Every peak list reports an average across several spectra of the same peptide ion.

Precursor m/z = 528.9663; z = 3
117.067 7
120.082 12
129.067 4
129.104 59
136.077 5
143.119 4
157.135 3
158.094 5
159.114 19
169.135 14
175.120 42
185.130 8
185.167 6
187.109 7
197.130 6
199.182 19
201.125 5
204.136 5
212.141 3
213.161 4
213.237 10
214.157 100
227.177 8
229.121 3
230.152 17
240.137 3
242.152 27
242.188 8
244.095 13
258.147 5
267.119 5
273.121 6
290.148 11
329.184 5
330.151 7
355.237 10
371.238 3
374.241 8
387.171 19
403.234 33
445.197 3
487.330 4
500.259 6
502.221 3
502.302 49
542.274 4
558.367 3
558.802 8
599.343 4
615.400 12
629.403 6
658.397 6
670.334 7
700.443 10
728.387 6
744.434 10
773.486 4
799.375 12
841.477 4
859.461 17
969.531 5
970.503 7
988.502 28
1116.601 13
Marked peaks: y1 +R 175.120, y2 +D 290.148, y3 +I 403.234, y4 +V 502.302, y6 +EI 744.434, y7 +D 859.461, y8 +E 988.502, y9 +K 1116.601, y9^2 558.802, b7 841.477, y1-17 158.094, y2-17 273.121, internal-LKE 371.238, internal-KEDE 502.221
Putative peptide: [+58.0055]-ALLLKEDEIVIDR
Reliability: 99%
Other possibilities: nothing close
Molecular formula: C70H121N17O24; Explained intensity: 30%; Bonds covered: 8 of 12

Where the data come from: The biological material was derived from Escherichia coli. Fragmentation technique: HCD.